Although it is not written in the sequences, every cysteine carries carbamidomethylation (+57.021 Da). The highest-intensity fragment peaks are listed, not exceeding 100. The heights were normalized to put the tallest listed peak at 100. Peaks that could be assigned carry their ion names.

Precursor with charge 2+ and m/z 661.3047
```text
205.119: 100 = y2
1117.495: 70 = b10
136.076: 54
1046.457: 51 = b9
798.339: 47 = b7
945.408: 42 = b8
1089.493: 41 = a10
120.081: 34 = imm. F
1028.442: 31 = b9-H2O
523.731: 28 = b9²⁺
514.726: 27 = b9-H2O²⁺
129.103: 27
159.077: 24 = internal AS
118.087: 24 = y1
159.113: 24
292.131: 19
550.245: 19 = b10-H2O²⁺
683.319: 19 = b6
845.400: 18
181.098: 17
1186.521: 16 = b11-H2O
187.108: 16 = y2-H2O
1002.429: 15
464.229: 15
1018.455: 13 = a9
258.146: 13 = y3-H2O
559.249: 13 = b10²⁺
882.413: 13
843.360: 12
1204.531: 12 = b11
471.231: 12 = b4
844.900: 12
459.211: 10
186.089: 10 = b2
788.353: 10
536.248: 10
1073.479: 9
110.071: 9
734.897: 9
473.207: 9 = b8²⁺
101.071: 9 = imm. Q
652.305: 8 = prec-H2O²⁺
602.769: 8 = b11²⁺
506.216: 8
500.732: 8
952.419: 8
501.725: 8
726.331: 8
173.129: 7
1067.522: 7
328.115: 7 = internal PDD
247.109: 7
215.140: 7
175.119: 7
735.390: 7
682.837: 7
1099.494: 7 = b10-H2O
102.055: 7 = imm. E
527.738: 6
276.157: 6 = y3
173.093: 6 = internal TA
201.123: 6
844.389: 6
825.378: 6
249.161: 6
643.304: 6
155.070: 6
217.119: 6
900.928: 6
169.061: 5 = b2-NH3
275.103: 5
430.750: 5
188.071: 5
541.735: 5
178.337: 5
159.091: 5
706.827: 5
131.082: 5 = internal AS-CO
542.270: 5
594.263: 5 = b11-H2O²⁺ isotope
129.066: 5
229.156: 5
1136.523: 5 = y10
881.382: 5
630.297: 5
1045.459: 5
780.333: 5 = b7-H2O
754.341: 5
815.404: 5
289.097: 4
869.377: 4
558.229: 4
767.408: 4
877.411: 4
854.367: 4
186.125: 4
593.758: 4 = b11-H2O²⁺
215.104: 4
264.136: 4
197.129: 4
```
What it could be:
1. GQERPDDFTASV | 99%
PTMs: none; Calculated monoisotopic mass: 1320.5946 Da; Protein: A-kinase anchor protein 3 (AKAP3, O75969); Position in protein: 270-281

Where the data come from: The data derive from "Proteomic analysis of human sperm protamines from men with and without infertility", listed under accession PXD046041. Species of origin: Homo sapiens. Recorded for this sample: material: sperm; extract: acid-extracted protamines, gel bands of protamine 1 and 2. Digestion enzyme: trypsin. The mass spectrometer used for acquisition was Orbitrap Fusion Lumos.